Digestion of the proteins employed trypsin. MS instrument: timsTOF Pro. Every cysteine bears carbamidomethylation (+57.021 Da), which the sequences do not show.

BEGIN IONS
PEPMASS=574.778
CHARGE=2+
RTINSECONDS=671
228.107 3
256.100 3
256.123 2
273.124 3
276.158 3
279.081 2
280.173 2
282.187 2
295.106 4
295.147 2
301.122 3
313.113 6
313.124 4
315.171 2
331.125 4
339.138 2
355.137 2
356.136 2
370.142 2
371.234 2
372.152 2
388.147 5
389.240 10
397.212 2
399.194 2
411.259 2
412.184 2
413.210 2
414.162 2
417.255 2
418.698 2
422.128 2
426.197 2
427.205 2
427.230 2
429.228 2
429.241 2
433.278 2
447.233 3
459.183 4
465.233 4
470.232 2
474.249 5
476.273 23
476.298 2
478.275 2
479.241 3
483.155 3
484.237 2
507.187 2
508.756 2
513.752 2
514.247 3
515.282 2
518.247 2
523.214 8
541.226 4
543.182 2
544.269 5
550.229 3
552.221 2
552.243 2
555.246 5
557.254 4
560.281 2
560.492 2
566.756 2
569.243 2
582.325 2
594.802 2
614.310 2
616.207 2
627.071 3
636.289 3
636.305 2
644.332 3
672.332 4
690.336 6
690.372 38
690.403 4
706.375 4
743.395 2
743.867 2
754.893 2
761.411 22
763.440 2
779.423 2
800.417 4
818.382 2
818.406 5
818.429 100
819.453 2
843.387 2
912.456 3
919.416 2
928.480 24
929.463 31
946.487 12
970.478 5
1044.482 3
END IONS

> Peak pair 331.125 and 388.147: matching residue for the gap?
Gap of 57.022 observed, consistent with residue mass 57.021 for glycine (G).

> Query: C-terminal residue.
Lysine (K).

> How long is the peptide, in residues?
The peptide is 11 residues long.

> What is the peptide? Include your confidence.
#1 DSQGADVSLEK | 99%

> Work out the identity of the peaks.
y8 818.429
y6 690.372
y9-NH3 929.463
y9-H2O 928.480
y4 476.273
y7 761.411
y9 946.487
y3 389.240
b3-H2O 313.113
b4 388.147
b5 459.183
y9-NH3^2 465.233
y8-H2O 800.417
b3 331.125
y2 276.158
int(QGAD) 372.152
y7-H2O 743.395
y3-H2O 371.234
y10-NH3^2 508.756
b4-H2O 370.142

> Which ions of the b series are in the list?
b3, b4 and b5.

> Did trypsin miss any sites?
Zero missed sites.